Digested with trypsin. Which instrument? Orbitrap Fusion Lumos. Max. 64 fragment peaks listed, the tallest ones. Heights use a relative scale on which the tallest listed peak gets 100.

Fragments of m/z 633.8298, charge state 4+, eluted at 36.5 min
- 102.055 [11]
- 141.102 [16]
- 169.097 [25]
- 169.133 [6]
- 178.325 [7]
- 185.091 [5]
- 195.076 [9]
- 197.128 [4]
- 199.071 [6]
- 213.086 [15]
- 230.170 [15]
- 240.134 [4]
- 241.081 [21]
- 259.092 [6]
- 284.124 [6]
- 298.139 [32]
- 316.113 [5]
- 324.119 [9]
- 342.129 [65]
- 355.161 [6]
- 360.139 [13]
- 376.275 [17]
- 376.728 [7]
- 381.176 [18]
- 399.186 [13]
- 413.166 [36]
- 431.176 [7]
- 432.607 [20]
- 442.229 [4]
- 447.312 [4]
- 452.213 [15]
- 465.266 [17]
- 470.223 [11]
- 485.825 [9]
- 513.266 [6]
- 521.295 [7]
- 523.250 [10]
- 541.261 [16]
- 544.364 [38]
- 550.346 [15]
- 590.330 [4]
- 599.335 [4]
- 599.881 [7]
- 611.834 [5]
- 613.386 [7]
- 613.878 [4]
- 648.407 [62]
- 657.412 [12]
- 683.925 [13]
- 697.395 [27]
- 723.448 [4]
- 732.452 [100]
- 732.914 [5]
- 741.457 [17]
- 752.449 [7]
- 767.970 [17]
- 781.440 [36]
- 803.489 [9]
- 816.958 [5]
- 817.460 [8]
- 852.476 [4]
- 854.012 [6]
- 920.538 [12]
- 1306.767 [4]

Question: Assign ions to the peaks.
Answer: 732.45 [y10-H3PO4 2+]; 342.13 [b3-H2O]; 648.41 [y8-H3PO4 2+]; 544.36 [y3]; 781.44 [y10 2+]; 413.17 [b4-H2O]; 298.14 [int(PAE)]; 697.40 [y8 2+]; 169.10 [int(AP)]; 241.08 [b2-H2O]; 465.27 [y8 3+]; 376.28 [y1]; 767.97 [y11-H3PO4 2+]; 141.10 [int(AP-CO)]; 541.26 [int(PAETAA)]; 550.35 [y6-H3PO4 2+]; 230.17 [whole tag]; 683.93 [y9-H3PO4 2+]; 399.19 [int(ETAP)]; 360.14 [b3]; 470.22 [int(PAETA)]; 102.06 [a1]; 803.49 [y12-H3PO4 2+]; 485.83 [y5-H3PO4 2+]; 817.46 [y11 2+ iso1]; 521.30 [y10 3+]; 613.39 [y4-H3PO4]; 599.88 [y7-H3PO4 2+]; 431.18 [b4]; 259.09 [b2]; 854.01 [y13-H3PO4 2+]; 169.13 [int(PV-CO)]; 816.96 [y11 2+]; 732.91 [y9 2+]; 197.13 [int(PV)]; 599.34 [y6 2+]; 240.13 [int(APA)]; 447.31 [y2]; 852.48 [y12 2+]; 590.33 [y6-H2O 2+]

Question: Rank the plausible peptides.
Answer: [Acetyl]-SETAPAETAAPAPVEK[TMT6plex]S[Phospho]PAK[TMT6plex] (0.99)